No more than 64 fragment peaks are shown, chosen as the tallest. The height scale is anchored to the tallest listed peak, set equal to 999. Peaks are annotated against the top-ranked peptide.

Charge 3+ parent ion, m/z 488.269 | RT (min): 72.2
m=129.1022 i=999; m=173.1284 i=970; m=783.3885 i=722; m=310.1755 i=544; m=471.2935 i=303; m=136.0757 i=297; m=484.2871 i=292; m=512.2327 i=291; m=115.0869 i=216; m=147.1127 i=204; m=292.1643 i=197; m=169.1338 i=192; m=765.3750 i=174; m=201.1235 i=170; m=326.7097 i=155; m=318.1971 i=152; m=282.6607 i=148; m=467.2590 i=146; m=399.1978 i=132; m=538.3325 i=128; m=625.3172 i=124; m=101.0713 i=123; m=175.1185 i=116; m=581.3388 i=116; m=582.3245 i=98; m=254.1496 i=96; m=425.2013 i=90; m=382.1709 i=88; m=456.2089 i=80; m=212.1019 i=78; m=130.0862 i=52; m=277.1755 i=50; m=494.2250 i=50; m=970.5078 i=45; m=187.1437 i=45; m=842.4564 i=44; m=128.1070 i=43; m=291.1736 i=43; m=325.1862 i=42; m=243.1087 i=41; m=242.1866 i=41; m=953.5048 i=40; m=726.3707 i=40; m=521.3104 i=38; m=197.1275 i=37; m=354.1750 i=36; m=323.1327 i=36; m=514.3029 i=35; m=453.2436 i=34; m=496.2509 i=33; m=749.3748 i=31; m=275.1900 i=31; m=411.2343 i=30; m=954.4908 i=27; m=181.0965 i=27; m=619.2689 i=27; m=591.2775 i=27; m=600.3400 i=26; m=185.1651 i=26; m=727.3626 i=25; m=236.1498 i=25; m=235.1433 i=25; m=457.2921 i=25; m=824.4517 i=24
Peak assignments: 147.1127 is y1 +K; 310.1755 is y2 +Y; 425.2013 is y3 +D; 512.2327 is y4 +S; 625.3172 is y5 +I; 726.3707 is y6 +T; 783.3885 is y7 +G; 242.1866 is b2 +IK; 484.2871 is b4 +QN; 581.3388 is b5 +P; 291.1736 is b5++; 129.1022 is y1-H2O; 130.0862 is y1-NH3; 292.1643 is y2-H2O; 494.2250 is y4-H2O; 765.3750 is y7-H2O; 467.2590 is b4-NH3; 282.6607 is b5-NH3++; 411.2343 is b8-NH3++; 254.1496 is internal PVG; 101.0713 is immonium Q; 136.0757 is immonium Y
Putative peptide: IKQNPVGTISDYK
Match confidence: 99%
Formula: C65H107N17O21; Calculated monoisotopic mass: 1461.7827 Da; Intensity explained: 56%; Backbone bonds with an ion: 10 of 12; Order taken from the database: I1-K2, Q3-N4

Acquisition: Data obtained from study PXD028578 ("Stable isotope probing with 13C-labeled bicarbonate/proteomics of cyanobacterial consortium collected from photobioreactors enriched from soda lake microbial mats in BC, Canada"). Sample conditions: organism: cyanobacterial consortium (Candidatus Phormidium alkaliphilum with heterotrophic bacteria); material: cell pellet; treatment: 13C-bicarbonate (2% 13C); setting: stirred photobioreactor, 16:8 h light:dark. Proteins were proteolysed with trypsin. Tandem mass spectra were obtained on Q Exactive by means of HCD fragmentation.